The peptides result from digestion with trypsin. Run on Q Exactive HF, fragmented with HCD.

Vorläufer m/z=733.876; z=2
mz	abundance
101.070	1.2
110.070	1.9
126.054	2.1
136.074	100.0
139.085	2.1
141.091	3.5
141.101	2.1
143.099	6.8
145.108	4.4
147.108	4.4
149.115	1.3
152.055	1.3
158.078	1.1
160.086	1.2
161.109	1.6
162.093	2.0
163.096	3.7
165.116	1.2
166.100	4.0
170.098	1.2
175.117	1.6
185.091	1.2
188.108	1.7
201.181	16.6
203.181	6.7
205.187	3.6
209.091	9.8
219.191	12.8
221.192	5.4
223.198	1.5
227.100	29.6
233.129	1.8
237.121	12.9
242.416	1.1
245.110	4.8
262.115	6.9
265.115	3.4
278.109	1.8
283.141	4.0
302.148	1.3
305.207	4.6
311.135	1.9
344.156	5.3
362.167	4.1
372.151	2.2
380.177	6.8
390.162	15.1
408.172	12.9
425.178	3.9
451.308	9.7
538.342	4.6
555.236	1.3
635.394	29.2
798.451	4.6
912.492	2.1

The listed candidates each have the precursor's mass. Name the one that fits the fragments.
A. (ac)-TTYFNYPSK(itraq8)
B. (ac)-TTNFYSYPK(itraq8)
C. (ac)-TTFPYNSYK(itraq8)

(A)
For the b and y ions, the match counts are 7 for A, 2 for B and 1 for C.

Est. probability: 0.99
Assignments:
| m/z | ion |
|---|---|
| 451.308 | y1 |
| 538.342 | y2 |
| 635.394 | y3 |
| 798.451 | y4 |
| 912.492 | y5 |
| 245.110 | b2 |
| 408.172 | b3 |
| 555.236 | b4 |
| 227.100 | b2-H2O |
| 390.162 | b3-H2O |
| 380.177 | a3 |
| 185.091 | internal-PS |
| 237.121 | internal-TY-CO |
| 262.115 | internal-FN |
| 265.115 | internal-TY |
| 278.109 | internal-NY |
| 283.141 | internal-YF-CO |
| 311.135 | internal-YF |
| 425.178 | internal-YFN |
| 136.074 | Y immonium |
| 305.207 | intact tag |